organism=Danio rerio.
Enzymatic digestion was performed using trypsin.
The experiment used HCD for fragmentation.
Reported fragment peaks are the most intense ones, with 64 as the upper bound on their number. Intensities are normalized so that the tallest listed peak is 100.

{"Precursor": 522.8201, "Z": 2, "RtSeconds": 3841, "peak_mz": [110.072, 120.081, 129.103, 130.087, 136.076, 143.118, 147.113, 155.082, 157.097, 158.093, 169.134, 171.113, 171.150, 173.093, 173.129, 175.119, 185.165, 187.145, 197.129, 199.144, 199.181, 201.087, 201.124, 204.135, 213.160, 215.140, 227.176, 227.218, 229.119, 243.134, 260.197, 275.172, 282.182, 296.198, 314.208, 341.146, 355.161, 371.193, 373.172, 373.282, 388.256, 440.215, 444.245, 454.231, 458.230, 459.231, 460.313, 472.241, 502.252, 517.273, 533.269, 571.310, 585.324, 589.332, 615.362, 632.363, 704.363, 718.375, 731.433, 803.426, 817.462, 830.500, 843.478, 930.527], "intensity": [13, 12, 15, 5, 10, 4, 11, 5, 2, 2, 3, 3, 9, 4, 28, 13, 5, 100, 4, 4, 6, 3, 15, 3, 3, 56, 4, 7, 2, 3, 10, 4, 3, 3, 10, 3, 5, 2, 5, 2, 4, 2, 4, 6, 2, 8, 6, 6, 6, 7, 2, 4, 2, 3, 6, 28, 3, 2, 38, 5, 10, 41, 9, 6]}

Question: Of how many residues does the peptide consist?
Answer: 10 amino acid residues.

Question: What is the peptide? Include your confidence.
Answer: TLVVGDSIIK (confident, 99%)

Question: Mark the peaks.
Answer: 187.145 (a2) | 215.140 (b2) | 830.500 (y8) | 731.433 (y7) | 632.363 (y6) | 173.129 (SI-CO internal) | 129.103 (y1-H2O) | 201.124 (SI internal) | 147.113 (y1) | 314.208 (b3) | 260.197 (y2) | 171.150 (VV-CO internal) | 199.181 (II-CO internal) | 460.313 (y4) | 185.165 (LV-CO internal) | 130.087 (y1-NH3) | 373.172 (GDSI internal) | 197.129 (b2-H2O) | 227.176 (II internal) | 199.144 (VV internal) | 213.160 (LV internal) | 296.198 (b3-H2O) | 157.097 (VG internal) | 585.324 (b6) | 371.193 (VVGD internal) | 373.282 (y3)

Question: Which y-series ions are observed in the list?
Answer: y1, y2, y3, y4, y6, y7 and y8.